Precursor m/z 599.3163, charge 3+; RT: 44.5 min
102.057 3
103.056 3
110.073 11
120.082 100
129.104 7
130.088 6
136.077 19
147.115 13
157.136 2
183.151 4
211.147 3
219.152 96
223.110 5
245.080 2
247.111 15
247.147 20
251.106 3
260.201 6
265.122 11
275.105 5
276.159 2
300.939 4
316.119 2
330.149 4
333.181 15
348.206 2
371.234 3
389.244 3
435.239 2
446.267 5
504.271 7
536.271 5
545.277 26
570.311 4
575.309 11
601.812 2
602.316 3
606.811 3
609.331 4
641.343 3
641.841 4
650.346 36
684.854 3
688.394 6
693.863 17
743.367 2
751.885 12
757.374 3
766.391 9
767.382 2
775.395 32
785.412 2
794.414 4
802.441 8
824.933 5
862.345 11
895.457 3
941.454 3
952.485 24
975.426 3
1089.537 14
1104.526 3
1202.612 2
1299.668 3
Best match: FVYSPLHGTGQYIGEK 0.90
Modified residues: none | Calculated monoisotopic mass: 1794.8941 Da | Explained intensity: 79% | Backbone bonds with an ion: 13 of 15
Interpreted peaks:
147.12,y(1)
276.16,y(2)
333.18,y(3)
446.27,y(4)
609.33,y(5)
794.41,y(7)
895.46,y(8)
952.49,y(9)
1089.54,y(10)
545.28,y(10)++
650.35,y(12)++
693.86,y(13)++
775.40,y(14)++
824.93,y(15)++
247.15,b(2)
129.10,y(1)-H2O
130.09,y(1)-NH3
536.27,y(10)-H2O++
641.34,y(12)-H2O++
684.85,y(13)-H2O++
766.39,y(14)-H2O++
751.89,b(14)-H2O++
219.15,a(2)
183.15,int(PL-CO)
211.15,int(PL)
223.11,int(YS-CO)
251.11,int(YS)
348.21,int(PLH)
435.24,int(SPLH)
102.06,imm(E)
110.07,imm(H)
120.08,imm(F)
136.08,imm(Y)
641.84,y(12)-H2O++ iso1
Likely co-fragmented peptide: EYSDDRNINLADELK, charge 3, m/z 598.96; its peaks: y(2) 260.20, y(3) 389.24, y(4) 504.27, y(5) 575.31, y(6) 688.39, y(7) 802.44

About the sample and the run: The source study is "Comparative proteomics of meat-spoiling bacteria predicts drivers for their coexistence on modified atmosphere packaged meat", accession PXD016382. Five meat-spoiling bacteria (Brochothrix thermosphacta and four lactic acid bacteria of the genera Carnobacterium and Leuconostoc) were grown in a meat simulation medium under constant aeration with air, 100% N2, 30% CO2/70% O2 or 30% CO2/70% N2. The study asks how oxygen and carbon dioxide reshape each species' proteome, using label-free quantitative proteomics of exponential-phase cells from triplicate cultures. Proteins were subjected to digestion with trypsin. The spectra come from Q Exactive HF-X, and fragmentation was by HCD.